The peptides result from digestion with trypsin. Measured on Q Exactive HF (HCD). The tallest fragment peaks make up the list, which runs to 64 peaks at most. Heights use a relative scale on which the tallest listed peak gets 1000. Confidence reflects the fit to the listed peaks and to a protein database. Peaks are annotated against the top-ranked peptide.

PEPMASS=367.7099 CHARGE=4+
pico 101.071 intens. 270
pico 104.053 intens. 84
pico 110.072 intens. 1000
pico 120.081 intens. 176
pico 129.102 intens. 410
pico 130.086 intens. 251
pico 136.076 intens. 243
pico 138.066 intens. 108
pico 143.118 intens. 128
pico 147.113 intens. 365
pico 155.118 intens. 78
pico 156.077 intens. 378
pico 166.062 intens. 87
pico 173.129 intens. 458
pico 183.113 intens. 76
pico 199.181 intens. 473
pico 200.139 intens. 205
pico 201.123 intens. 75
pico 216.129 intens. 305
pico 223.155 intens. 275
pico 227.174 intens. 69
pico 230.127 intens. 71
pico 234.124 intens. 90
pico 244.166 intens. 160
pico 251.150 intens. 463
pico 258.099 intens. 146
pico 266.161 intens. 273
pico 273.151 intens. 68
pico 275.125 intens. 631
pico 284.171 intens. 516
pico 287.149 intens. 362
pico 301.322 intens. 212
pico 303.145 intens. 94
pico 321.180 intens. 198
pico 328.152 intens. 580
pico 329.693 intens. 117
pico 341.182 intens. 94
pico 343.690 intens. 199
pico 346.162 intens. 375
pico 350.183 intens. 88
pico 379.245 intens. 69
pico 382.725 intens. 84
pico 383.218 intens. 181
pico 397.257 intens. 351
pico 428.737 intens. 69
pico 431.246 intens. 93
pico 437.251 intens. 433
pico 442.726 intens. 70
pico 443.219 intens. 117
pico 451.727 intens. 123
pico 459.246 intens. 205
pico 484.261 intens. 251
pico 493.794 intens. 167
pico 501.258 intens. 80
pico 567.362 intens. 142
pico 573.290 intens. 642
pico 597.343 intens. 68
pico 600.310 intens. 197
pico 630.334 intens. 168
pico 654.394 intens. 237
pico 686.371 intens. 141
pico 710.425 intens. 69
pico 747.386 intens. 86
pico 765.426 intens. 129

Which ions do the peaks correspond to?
{"y1": 147.113, "y2": 284.171, "y3": 397.257, "y5": 567.362, "y6": 654.394, "b2": 275.125, "b2(2+)": 138.066, "b3": 346.162, "b4": 459.246, "b4(2+)": 230.127, "b5": 573.290, "b5(2+)": 287.149, "b6": 686.371, "b6(2+)": 343.690, "y1-H2O": 129.102, "y1-NH3": 130.086, "y2-H2O": 266.161, "y3-H2O": 379.245, "y7-NH3": 765.426, "y7-H2O(2+)": 382.725, "y7-NH3(2+)": 383.218, "b3-H2O": 328.152, "b8-NH3(2+)": 442.726, "internal IL-CO": 199.181, "internal LH-CO": 223.155, "internal IL": 227.174, "internal LH": 251.150, "immonium Q": 101.071, "immonium H": 110.072}

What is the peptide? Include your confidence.
HHALNIQSGILHK (prob. 99%)